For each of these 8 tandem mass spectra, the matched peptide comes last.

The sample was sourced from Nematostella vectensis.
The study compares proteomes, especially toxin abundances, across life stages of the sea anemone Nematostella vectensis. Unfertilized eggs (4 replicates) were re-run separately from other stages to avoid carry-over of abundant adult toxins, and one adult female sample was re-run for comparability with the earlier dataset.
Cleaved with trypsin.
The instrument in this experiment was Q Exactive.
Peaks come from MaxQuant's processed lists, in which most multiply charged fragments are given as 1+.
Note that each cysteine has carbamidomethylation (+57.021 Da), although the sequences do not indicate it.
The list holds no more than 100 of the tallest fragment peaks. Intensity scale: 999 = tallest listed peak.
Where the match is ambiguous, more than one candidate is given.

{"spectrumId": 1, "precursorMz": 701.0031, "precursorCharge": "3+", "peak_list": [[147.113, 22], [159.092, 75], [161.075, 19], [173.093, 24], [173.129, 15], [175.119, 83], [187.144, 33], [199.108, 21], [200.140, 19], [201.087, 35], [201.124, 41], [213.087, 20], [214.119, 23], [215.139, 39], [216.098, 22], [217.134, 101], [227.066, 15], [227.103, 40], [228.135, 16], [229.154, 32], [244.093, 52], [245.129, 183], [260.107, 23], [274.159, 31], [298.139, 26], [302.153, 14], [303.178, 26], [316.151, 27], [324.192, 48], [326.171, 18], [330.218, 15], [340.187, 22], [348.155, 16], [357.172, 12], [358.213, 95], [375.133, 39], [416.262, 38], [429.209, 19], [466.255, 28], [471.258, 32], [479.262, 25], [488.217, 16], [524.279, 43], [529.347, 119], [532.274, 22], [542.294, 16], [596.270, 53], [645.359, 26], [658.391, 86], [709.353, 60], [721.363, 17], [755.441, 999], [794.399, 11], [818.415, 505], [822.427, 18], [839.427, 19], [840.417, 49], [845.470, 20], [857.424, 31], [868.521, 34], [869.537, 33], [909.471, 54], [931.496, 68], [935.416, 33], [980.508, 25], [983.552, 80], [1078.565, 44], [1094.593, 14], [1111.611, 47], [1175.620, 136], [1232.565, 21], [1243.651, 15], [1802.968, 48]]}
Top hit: AEFFDPDIWASLISM(+15.99)SGAK
Posterior probability: 0.90
PTMs: oxidation on M15; Formula: C96H141N21O30S; Intensity explained: 12%
Ions assigned:
m/z 159.092: imm. W
m/z 709.353: y7
m/z 909.471: y9
m/z 596.270: y6
m/z 201.124: y2-NH3
m/z 201.087: b2
m/z 935.416: b8
m/z 645.359: y7-CH4SO
m/z 980.508: y10
m/z 173.093: a2
m/z 147.113: y1
m/z 532.274: y6-CH4SO
m/z 845.470: y9-CH4SO
m/z 200.140: y2-H2O
m/z 348.155: b3

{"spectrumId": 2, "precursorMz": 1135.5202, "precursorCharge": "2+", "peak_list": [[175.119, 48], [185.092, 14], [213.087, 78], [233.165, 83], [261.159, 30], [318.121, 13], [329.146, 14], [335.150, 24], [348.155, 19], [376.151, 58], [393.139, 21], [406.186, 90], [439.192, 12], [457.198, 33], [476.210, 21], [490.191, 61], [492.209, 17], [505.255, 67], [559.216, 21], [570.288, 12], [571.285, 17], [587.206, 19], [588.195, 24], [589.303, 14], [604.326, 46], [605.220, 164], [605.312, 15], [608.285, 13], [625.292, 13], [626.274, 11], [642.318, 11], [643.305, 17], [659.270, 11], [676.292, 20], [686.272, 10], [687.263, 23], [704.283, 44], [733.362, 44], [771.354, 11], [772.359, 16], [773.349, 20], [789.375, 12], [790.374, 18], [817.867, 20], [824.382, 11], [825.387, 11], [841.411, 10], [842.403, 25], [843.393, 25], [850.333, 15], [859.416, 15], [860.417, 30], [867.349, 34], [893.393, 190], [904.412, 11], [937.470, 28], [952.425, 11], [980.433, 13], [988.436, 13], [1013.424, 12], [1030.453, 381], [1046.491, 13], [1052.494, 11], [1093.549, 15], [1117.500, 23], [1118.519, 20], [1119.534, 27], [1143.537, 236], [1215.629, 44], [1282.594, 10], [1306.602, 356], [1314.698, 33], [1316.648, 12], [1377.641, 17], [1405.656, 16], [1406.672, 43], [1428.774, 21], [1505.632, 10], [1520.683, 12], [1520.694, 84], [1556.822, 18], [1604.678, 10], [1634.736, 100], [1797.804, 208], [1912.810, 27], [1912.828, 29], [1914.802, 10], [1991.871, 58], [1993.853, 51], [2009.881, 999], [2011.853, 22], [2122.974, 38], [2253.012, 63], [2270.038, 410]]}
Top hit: FLPDYNDVYLHCEVVACR
Posterior probability: 0.99
PTMs: only the fixed ones; Formula: C101H148N26O30S2; Intensity explained: 78%
Ions assigned:
m/z 2009.881: y16
m/z 2270.038: prec
m/z 1030.453: y8
m/z 1306.602: y10
m/z 1143.537: y9
m/z 1797.804: y14
m/z 893.393: y7
m/z 605.220: internal PDYND
m/z 1634.736: y13
m/z 406.186: y3
m/z 1520.694: y12
m/z 233.165: a2
m/z 213.087: internal PD
m/z 505.255: y4
m/z 490.191: internal PDYN
m/z 376.151: internal PDY
m/z 1991.871: y16-H2O
m/z 175.119: y1
m/z 604.326: y5
m/z 704.283: internal PDYNDV
m/z 733.362: y6
m/z 2122.974: y17
m/z 261.159: b2
m/z 1912.828: y15
m/z 335.150: y2
m/z 393.139: internal DYN
m/z 817.867: y13 2+
m/z 1377.641: b11
m/z 492.209: internal YNDV
m/z 1405.656: y11
m/z 329.146: internal NDV
m/z 185.092: internal PD-CO
m/z 318.121: y2-NH3
m/z 1013.424: y8-NH3

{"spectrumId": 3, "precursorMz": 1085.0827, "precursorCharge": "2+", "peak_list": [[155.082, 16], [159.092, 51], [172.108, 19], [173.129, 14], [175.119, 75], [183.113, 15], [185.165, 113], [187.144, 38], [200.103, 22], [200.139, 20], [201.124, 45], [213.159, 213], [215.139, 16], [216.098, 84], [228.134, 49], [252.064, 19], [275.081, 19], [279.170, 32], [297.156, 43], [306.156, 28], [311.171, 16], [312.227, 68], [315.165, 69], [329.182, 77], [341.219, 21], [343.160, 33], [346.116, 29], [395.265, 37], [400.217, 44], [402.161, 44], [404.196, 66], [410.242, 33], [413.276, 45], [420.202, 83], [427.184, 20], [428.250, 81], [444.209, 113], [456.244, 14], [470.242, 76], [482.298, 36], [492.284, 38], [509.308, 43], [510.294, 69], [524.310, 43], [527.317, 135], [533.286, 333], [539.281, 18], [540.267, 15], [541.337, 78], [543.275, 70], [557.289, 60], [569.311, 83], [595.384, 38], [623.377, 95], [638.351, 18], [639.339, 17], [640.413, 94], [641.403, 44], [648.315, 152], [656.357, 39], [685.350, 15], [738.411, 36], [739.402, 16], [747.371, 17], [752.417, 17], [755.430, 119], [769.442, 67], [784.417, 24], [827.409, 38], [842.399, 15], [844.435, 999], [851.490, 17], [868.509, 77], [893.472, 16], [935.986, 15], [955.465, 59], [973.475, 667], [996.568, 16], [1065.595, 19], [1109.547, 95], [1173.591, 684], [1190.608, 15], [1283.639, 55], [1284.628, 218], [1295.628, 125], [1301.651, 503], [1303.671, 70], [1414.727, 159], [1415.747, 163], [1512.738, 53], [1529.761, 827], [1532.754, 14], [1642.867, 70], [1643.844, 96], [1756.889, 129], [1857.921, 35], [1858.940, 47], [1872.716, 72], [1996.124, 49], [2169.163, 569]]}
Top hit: LVVTNIDIQSIEPVDLNMR
Posterior probability: 0.99
PTMs: none; Formula: C94H161N25O31S; Intensity explained: 77%
Ions assigned:
m/z 844.435: y7
m/z 1529.761: y13
m/z 1173.591: y10
m/z 973.475: y8
m/z 2169.163: prec
m/z 1301.651: y11
m/z 533.286: y4
m/z 1284.628: y11-NH3
m/z 213.159: b2
m/z 1414.727: y12
m/z 648.315: y5
m/z 527.317: b5
m/z 1756.889: y15
m/z 755.430: b7
m/z 185.165: a2
m/z 444.209: internal TNID
m/z 623.377: b6-NH3
m/z 216.098: internal TN
m/z 420.202: y3
m/z 428.250: internal VTNI
m/z 329.182: internal TNI
m/z 868.509: b8
m/z 175.119: y1
m/z 510.294: b5-NH3
m/z 315.165: internal VTN
m/z 312.227: b3
m/z 955.465: y8-H2O
m/z 1283.639: y11-H2O
m/z 1512.738: y13-NH3
m/z 228.134: internal NI
m/z 1858.940: y16 iso1
m/z 201.124: internal VT
m/z 413.276: b4
m/z 509.308: b5-H2O
m/z 297.156: internal VTN-H2O
m/z 827.409: y7-NH3
m/z 395.265: b4-H2O
m/z 738.411: b7-NH3
m/z 1857.921: y16
m/z 343.160: internal NID
m/z 306.156: y2
m/z 200.139: internal NI-CO
m/z 1065.595: b10-H2O
m/z 539.281: internal PVDLN
m/z 747.371: y6
m/z 851.490: b8-NH3
m/z 311.171: internal TNI-H2O
m/z 996.568: b9
m/z 183.113: internal VT-H2O
m/z 456.244: internal NIDI
m/z 173.129: internal VT-CO

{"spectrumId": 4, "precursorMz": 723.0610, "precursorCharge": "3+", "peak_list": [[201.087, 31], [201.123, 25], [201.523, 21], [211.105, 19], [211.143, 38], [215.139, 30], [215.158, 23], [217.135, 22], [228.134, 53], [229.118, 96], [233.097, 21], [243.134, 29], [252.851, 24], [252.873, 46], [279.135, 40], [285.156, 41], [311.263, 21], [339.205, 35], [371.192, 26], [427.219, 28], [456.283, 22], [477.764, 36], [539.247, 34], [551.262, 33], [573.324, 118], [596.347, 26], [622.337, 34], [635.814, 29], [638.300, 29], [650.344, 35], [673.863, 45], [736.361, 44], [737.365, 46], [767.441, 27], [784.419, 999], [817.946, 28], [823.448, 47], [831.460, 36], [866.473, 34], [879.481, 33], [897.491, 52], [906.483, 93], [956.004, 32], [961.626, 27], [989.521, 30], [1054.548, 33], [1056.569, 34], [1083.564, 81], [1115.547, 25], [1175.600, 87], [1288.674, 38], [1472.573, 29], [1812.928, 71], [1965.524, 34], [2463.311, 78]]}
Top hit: GVQPLLDGVLDYLPNPTEVK
Posterior probability: 0.90
PTMs: none; Formula: C99H159N23O31; Intensity explained: 51%
Ions assigned:
m/z 784.419: y7
m/z 573.324: y5
m/z 229.118: internal LD
m/z 1175.600: y10
m/z 228.134: internal VQ
m/z 285.156: b3
m/z 1288.674: y11
m/z 211.143: internal PL
m/z 339.205: internal QPL
m/z 539.247: internal PNPTE
m/z 427.219: internal PTEV
m/z 201.123: internal LD-CO

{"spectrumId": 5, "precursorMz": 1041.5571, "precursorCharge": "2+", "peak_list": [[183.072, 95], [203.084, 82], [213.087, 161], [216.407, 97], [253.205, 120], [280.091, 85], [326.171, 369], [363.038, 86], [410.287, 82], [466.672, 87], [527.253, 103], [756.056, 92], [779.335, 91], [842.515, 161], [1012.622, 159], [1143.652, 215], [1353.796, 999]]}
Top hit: AMPDLSNPIMAVGAAVANLVK
Posterior probability: 0.90
PTMs: none; Formula: C91H156N24O27S2; Intensity explained: 70%
Ions assigned:
m/z 1353.796: y14
m/z 326.171: internal PDL
m/z 1143.652: y12
m/z 842.515: y9
m/z 213.087: internal PD
m/z 1012.622: y11
m/z 203.084: b2

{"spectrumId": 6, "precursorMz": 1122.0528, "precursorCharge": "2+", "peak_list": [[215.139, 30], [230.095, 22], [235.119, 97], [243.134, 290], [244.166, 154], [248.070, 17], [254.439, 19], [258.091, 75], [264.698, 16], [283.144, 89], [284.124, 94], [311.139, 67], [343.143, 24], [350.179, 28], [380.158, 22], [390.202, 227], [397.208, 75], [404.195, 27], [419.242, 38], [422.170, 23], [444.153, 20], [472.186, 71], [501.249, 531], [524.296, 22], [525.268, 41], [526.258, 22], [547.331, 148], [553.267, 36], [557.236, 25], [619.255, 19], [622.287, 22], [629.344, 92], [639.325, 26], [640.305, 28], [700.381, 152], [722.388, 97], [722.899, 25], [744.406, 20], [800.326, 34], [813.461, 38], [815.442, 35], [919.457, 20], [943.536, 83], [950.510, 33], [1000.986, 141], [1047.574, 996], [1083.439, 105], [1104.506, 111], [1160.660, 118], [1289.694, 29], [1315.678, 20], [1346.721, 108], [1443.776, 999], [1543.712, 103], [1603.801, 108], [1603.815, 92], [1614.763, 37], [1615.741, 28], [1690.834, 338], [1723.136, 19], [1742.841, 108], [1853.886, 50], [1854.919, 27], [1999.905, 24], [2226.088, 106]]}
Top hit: LEFYSCPGEIPHLAKPCPK
Posterior probability: 0.99
PTMs: only the fixed ones; Formula: C102H155N25O28S2; Intensity explained: 87%
Ions assigned:
m/z 1443.776: y13
m/z 1047.574: y9
m/z 501.249: y4
m/z 1690.834: y15
m/z 243.134: b2
m/z 390.202: b3
m/z 244.166: y2
m/z 700.381: y6
m/z 547.331: internal PHLAK
m/z 1000.986: y17 2+
m/z 1160.660: y10
m/z 1346.721: y12
m/z 1742.841: b15
m/z 1083.439: b9
m/z 1543.712: b13
m/z 722.388: y13 2+
m/z 235.119: internal PH
m/z 284.124: internal PGE
m/z 629.344: y5
m/z 1603.815: y14
m/z 283.144: internal FY-CO
m/z 258.091: internal CP
m/z 397.208: internal PGEI
m/z 311.139: internal FY
m/z 1853.886: y16
m/z 525.268: a4
m/z 813.461: y7
m/z 419.242: internal PHLA
m/z 1614.763: b14
m/z 553.267: b4
m/z 800.326: b6
m/z 950.510: y8
m/z 215.139: a2
m/z 1289.694: y11
m/z 640.305: b5
m/z 404.195: y3
m/z 1999.905: b17
m/z 524.296: y9 2+
m/z 230.095: internal CP-CO
m/z 622.287: b5-H2O
m/z 444.153: internal CPGE
m/z 248.070: internal SC

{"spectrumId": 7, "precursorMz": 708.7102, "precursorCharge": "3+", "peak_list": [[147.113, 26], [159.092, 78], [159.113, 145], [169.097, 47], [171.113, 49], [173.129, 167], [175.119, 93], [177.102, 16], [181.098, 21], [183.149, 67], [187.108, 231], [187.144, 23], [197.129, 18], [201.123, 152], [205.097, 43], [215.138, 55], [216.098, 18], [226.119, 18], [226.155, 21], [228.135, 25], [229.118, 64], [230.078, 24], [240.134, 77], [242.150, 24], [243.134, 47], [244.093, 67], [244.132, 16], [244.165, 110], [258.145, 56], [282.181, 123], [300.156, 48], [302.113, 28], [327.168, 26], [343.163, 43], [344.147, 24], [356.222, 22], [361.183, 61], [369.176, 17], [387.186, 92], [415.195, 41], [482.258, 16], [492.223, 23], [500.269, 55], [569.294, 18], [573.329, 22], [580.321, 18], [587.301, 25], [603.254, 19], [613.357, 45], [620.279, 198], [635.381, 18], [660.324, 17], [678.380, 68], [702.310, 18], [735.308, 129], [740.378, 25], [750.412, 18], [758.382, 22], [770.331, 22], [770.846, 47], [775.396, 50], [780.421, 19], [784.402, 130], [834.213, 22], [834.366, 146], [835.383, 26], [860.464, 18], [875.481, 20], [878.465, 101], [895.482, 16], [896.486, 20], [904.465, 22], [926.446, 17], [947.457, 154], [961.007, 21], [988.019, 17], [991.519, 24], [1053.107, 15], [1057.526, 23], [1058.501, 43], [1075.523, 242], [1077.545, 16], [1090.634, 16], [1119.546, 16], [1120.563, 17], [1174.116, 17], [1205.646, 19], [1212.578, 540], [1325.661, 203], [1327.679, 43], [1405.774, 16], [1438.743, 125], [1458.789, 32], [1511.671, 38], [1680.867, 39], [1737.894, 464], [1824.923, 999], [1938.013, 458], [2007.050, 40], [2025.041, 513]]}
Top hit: VSLSGLEILHQIVDQMGER
Posterior probability: 0.99
PTMs: none; Formula: C91H154N26O30S; Intensity explained: 78%
Ions assigned:
m/z 1824.923: y16
m/z 1212.578: y10
m/z 2025.041: y18
m/z 1737.894: y15
m/z 1938.013: y17
m/z 1075.523: y9
m/z 187.108: b2
m/z 1325.661: y11
m/z 620.279: y5
m/z 173.129: internal SL-CO
m/z 947.457: y8
m/z 201.123: internal SL
m/z 834.366: y7
m/z 159.113: a2
m/z 784.402: y13 2+
m/z 735.308: y6
m/z 1438.743: y12
m/z 282.181: b3-H2O
m/z 175.119: y1
m/z 387.186: internal SGLE
m/z 240.134: internal LSG-H2O
m/z 244.093: internal DQ
m/z 361.183: y3
m/z 258.145: internal LSG
m/z 215.138: internal LE-CO
m/z 775.396: y13-H2O 2+
m/z 171.113: internal GL
m/z 300.156: internal GLE
m/z 169.097: b2-H2O
m/z 243.134: internal LE
m/z 1058.501: y9-NH3
m/z 343.163: internal VDQ
m/z 2007.050: y18-H2O
m/z 1680.867: y14
m/z 242.150: internal QI
m/z 492.223: y4
m/z 904.465: y16-NH3 2+
m/z 961.007: y17-NH3 2+
m/z 181.098: y3 2+
m/z 603.254: y5-NH3
m/z 216.098: internal DQ-CO
m/z 580.321: b11-H2O 2+

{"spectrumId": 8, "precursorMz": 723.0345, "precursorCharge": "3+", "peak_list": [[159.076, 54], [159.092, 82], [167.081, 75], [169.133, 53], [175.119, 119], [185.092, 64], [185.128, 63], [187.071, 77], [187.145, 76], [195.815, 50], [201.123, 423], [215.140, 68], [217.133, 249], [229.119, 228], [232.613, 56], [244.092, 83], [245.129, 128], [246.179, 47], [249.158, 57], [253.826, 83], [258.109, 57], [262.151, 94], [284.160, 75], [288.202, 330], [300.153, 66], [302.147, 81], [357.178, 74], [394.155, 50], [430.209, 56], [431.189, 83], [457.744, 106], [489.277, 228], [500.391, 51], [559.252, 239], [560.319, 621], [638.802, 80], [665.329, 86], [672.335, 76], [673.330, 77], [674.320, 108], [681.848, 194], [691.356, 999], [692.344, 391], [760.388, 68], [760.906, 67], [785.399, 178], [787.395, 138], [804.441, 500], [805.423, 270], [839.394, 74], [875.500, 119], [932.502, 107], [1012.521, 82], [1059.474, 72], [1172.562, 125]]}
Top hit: ITSFNELPFGEQLMANISR
Posterior probability: 0.99
PTMs: none; Formula: C96H151N25O30S; Intensity explained: 64%
Ions assigned:
m/z 691.356: y6
m/z 560.319: y5
m/z 804.441: y7
m/z 201.123: internal IS
m/z 805.423: b7
m/z 217.133: internal PF-CO
m/z 559.252: internal PFGEQ
m/z 489.277: y4
m/z 681.848: y12 2+
m/z 787.395: b7-H2O
m/z 245.129: internal PF
m/z 175.119: y1
m/z 674.320: b6-H2O
m/z 932.502: y8
m/z 457.744: y8-H2O 2+
m/z 262.151: y2
m/z 244.092: internal NE
m/z 187.071: internal GE
m/z 673.330: y12-NH3 2+
m/z 187.145: a2
m/z 672.335: internal PFGEQL
m/z 284.160: b3-H2O
m/z 357.178: internal NEL
m/z 215.140: b2
m/z 258.109: internal EQ
m/z 159.076: internal GE-CO